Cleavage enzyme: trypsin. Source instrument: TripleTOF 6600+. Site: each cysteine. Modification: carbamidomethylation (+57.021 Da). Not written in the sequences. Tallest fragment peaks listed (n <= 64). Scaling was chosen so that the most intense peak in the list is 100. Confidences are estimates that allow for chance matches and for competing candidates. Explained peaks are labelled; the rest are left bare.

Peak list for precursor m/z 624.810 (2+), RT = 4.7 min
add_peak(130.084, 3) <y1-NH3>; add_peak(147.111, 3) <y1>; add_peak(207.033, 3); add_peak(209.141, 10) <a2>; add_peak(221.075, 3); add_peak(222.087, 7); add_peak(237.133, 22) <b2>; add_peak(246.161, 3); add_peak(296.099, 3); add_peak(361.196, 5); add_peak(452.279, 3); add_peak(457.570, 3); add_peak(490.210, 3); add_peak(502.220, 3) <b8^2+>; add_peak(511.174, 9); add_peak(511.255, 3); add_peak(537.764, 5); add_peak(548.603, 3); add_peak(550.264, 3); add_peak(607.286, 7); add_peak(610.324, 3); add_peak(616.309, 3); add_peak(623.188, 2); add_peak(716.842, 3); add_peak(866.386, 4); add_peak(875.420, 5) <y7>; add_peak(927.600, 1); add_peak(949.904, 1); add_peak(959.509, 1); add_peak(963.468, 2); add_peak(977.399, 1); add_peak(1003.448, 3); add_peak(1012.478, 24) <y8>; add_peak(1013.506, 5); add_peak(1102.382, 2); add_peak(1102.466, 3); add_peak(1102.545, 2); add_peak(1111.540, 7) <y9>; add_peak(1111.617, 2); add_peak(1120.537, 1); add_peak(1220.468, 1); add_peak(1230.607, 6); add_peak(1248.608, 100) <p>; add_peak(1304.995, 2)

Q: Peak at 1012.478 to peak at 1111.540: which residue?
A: The spacing of 99.062 matches valine (V), whose residue mass is 99.068.

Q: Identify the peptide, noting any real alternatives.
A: {"HVHSHEEFVK": "secure"}

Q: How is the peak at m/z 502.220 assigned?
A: The peak at m/z 502.220 belongs to b8^2+, i.e. the first 8 residues (HVHSHEEF), charge 2+.

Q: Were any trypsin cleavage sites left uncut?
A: Missed cleavages: none.

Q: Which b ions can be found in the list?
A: b2 and b8.

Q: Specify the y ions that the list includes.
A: y1, y7, y8 and y9.